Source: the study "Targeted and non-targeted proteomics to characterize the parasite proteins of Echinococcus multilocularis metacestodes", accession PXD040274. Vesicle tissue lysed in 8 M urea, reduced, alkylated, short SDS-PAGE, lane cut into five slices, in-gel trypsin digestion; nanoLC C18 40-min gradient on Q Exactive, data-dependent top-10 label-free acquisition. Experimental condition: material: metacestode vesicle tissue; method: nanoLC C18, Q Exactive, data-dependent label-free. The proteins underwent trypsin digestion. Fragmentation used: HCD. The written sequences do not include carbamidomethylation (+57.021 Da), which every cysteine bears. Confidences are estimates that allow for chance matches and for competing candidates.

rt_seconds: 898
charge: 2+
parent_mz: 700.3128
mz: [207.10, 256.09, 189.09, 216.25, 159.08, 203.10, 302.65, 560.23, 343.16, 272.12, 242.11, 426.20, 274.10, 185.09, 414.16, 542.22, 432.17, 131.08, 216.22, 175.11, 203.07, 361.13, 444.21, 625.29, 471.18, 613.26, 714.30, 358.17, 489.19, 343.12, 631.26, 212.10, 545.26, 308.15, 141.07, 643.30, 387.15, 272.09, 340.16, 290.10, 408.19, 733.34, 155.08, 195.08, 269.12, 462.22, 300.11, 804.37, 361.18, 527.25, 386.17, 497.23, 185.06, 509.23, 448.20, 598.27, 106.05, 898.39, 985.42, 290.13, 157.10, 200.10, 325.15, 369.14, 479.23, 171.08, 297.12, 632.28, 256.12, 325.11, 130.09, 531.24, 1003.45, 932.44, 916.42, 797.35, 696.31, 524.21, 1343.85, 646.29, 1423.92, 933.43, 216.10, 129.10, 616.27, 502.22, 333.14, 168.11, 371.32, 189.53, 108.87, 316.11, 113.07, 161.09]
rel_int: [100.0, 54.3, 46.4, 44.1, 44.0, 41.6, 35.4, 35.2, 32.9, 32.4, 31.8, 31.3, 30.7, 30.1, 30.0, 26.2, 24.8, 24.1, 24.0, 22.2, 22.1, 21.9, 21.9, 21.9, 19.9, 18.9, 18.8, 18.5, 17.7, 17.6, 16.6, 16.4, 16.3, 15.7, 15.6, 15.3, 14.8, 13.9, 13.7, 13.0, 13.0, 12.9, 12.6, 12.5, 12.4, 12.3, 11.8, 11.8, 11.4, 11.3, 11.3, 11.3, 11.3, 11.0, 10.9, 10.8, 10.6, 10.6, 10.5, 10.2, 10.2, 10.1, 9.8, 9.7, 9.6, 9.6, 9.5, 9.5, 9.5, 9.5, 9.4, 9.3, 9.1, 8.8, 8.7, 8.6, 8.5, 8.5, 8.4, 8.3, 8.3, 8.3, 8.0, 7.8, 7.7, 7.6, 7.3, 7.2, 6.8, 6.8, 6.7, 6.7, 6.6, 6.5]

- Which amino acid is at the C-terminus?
  S, that is, serine.

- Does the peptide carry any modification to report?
  No, there is none to report.

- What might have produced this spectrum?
  ASDSAGAATTTSATTS
Reliability: 99%
Runners-up: none

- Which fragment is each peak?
  106.05 y(1)+, 131.08 a(2)+, 141.07 b(2)-H2O+, 159.08 b(2)+, 189.09 y(2)-H2O+, 200.10 internal-AGA, 207.10 y(2)+, 216.10 internal-SAG, 256.09 b(3)-H2O+, 272.09 internal-SDS-H2O, 274.10 b(3)+, 290.10 internal-SDS, 290.13 y(3)-H2O+, 308.15 y(3)+, 343.12 b(4)-H2O+, 361.13 b(4)+, 414.16 b(5)-H2O+, 432.17 b(5)+, 448.20 y(5)-H2O+, 471.18 b(6)-H2O+, 489.19 b(6)+, 542.22 b(7)-H2O+, 560.23 b(7)+, 613.26 b(8)-H2O+, 631.26 b(8)+, 714.30 b(9)-H2O+

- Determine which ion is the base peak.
  The annotation at m/z 207.10 is y(2)+, which stands for the last 2 residues (TS), charge 1+.

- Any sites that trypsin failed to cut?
  No missed cleavages.

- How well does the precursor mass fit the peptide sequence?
  Since the calculated m/z is 700.3128, the error works out to 0.0 ppm.